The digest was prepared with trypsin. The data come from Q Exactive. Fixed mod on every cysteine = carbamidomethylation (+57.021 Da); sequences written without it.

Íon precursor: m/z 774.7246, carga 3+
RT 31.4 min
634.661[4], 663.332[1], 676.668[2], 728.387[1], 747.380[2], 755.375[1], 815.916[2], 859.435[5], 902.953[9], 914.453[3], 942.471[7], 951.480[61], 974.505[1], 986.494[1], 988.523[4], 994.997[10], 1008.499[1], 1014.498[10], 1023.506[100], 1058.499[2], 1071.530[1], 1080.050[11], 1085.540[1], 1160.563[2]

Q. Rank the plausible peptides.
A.
- YLGSPSSNSLRGDQLSAEVWR, 0.99

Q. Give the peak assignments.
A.
ion	m/z
y_6+	747.380
y_14++	815.916
y_15++	859.435
y_16++	902.953
y_17-H2O++	942.471
y_17++	951.480
y_8+	988.523
y_18++	994.997
y_19-H2O++	1014.498
y_19++	1023.506
y_20-NH3++	1071.530
y_20++	1080.050
y_9-H2O+	1085.540
y_10+	1160.563

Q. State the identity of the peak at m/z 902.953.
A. The signal at m/z 902.953 is annotated y_16++: the last 16 residues (SSNSLRGDQLSAEVWR), charge 2+.